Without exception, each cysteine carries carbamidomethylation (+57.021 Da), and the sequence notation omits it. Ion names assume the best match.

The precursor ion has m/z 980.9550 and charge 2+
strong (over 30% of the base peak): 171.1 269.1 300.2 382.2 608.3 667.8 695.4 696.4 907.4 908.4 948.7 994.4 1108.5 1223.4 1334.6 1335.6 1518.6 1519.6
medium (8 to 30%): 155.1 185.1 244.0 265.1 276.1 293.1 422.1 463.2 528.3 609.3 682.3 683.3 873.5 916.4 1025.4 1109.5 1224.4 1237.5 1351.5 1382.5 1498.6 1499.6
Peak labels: y1 155.1, b2 171.1, y2 269.1, b3 300.2, y3 382.2, b4 463.2, y5 608.3, y5 isotope 609.3, y6 695.4, y6 isotope 696.4, y8 907.4, y8 isotope 908.4, y9 994.4, y10 1108.5, y10 isotope 1109.5, y11 1223.4, y11 isotope 1224.4, y12-NH3 1334.6, y12-NH3 isotope 1335.6, y12 1351.5, y13 1498.6
Suggested sequence: AVEYFQDNSPDSPELNK(+8), firm, 99%
Molecular formula: C79[13C]6H125N19[15N]2O32; Precursor error: +0.7 ppm; Protein match: Exocyst complex component 7 (EXOC7, Q9UPT5); Position in protein: 122-138; Neutral mass: 1959.895 Da; Residues whose order the peaks leave open: A1-V2, P10-D11, P13-E14

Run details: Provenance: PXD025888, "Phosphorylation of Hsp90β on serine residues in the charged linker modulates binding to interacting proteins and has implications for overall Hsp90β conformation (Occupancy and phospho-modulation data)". Organism(s): Homo sapiens. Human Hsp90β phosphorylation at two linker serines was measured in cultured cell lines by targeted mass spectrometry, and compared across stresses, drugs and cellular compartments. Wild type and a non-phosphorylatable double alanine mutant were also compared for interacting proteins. The mass spectrometer was Orbitrap Fusion. Expect fragment mass errors of up to 0.5 m/z.